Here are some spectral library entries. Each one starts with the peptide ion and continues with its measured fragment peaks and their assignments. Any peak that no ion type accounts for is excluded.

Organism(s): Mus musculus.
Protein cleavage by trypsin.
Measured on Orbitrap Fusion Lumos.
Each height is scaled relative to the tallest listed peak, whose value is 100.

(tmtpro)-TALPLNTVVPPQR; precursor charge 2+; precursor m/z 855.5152
175.118 47 y(1)
305.214 46 intact tag
323.170 12 PPQ internal
325.186 14 PLN internal
378.266 11 a(1)
383.203 18 y(3)-NH3
406.261 46 b(1)
426.234 17 PLNT internal
449.304 12 a(2)
477.298 84 b(2)
480.256 60 y(4)-NH3
497.282 99 y(4)
562.387 17 a(3)
590.382 68 b(3)
596.350 12 y(5)
624.371 10 PLNTVV internal
695.421 10 y(6)
796.465 10 y(7)
800.520 11 b(5)
910.506 11 y(8)
914.552 11 b(6)
997.602 10 b(7)-H2O
1015.611 8 b(7)
1023.593 8 y(9)
1120.645 100 y(10)
1233.728 25 y(11)
1304.763 18 y(12)
Chance of being right: 99%

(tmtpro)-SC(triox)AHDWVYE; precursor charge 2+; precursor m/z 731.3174
110.071 64 Imm-H
136.075 100 Imm-Y
159.091 40 Imm-W
293.112 15 y(2)-H2O
305.214 81 intact tag
311.123 12 y(2)
324.129 44 AHD internal
376.171 24 b(4)^2+
392.246 54 b(1)
433.684 44 b(5)^2+
543.239 33 b(2)
614.275 15 b(3)
866.360 34 b(5)
Chance of being right: 90%

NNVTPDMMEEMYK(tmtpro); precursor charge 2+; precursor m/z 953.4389
136.075 5 Imm-Y
185.091 5 PD-CO internal
201.098 14 a(2)
201.123 12 VT internal
211.082 4 b(2)-H2O
212.066 36 b(2)-NH3
213.086 42 PD internal
229.093 100 b(2)
261.090 6 ME internal
305.214 12 intact tag
310.150 6 b(3)-H2O
311.134 16 b(3)-NH3
314.134 12 TPD internal
328.161 44 b(3)
344.127 34 PDM internal
390.132 7 MEE internal
411.198 3 b(4)-H2O
412.182 12 b(4)-NH3
429.208 6 b(4)
445.174 3 TPDM internal
451.319 42 y(1)
604.210 10 PDMME internal
614.383 39 y(2)
733.251 9 PDMMEE internal
745.422 28 y(3)
856.456 3 y(4)-H2O
874.466 18 y(4)
985.499 5 y(5)-H2O
1003.507 15 y(5)
1134.547 10 y(6)
1477.669 12 y(9)
Chance of being right: 99%

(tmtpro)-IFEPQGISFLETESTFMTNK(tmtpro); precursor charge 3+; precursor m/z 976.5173
120.080 20 Imm-F
201.122 2 IS internal
203.102 2 ET-CO internal
207.112 3 SF-CO internal
213.086 6 ET-H2O internal
215.138 2 LE-CO internal
226.118 13 PQ internal
231.096 2 ET internal
235.107 4 SF internal
243.133 5 LE internal
283.139 8 PQG internal
305.213 17 intact tag
348.190 3 ISF internal
390.302 9 a(1)
418.297 33 b(1)
451.318 29 y(1)
565.363 36 b(2)
666.409 28 y(3)
694.407 100 b(3)
791.457 3 b(4)
797.448 15 y(4)
919.517 23 b(5)
944.516 10 y(5)
1089.623 16 b(7)
1115.565 2 y(7)-NH3
1132.597 7 y(7)
1158.644 18 b(8)-H2O
1176.656 15 b(8)
Chance of being right: 99%

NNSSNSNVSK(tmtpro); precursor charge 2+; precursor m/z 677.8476
184.071 18 NS-H2O internal
201.098 5 a(2)
202.082 14 NS internal
212.066 21 b(2)-NH3
229.092 31 b(2)
271.103 7 NSS-H2O internal
289.113 3 NSS internal
298.114 12 b(3)-H2O
299.098 11 b(3)-NH3
305.214 9 intact tag
316.124 10 b(3)
385.146 7 b(4)-H2O
386.129 3 b(4)-NH3
403.156 2 b(4)
451.319 33 y(1)
520.340 4 y(2)-H2O
538.350 100 y(2)
637.418 26 y(3)
734.433 3 y(4)-NH3
751.461 13 y(4)
820.480 2 y(5)-H2O
821.466 3 y(5)-NH3
838.492 12 y(5)
935.508 3 y(6)-NH3
952.534 4 y(6)
1022.539 3 y(7)-NH3
1039.566 4 y(7)
Chance of being right: 99%